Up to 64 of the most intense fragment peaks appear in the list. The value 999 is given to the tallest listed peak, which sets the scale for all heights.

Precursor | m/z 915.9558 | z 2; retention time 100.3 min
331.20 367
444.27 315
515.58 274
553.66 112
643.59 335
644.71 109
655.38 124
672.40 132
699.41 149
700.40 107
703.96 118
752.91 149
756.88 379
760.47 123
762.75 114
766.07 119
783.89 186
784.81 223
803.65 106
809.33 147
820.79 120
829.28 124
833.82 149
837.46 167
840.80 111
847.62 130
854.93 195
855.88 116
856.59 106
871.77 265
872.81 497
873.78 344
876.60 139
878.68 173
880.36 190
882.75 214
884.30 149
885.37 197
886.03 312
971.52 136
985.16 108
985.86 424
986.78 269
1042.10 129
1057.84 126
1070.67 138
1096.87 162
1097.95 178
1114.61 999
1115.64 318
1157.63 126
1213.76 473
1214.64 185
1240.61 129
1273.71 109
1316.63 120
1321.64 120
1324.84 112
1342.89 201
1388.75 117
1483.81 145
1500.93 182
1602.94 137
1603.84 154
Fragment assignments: y3 +GVR 331.20; y4 +L 444.27; y5 +A 515.58; y6 +Q 643.59; y7 +L 756.88; y8 +D 871.77; y9 +N 985.86; y10 +E 1114.61; y11 +V 1213.76; y12 +E 1342.89; y14 +ME 1602.94; b11 1316.63; b13 +AL 1500.93; y12-H2O 1324.84; b6-H2O 699.41; b13-NH3 1483.81; b15++ or b7-NH3 829.28; y6 M+1 644.71; y9 M+1 986.78; y10 M+1 1115.64; y11 M+1 1214.64; y14 M+1 1603.84
ID: GK(carb)MEEVENDLQALGVR
Reliability: more likely than not
Close rivals: (carb)-GKMEEVENDLQALGVR, less likely

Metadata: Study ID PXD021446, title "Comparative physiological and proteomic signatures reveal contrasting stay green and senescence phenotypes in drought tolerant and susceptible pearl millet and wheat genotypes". Species in the dataset: Triticum aestivum and [Pennisetum] glaucum subsp. monodii. Sample conditions: extract: total protein, SDS-PAGE pre-fractionated, in-gel tryptic digest. Digestion: trypsin. The peptide ions were fragmented by CID; the mass spectrometer was LTQ Orbitrap Elite. Fragments were measured at unit resolution, so match them within 0.5 m/z.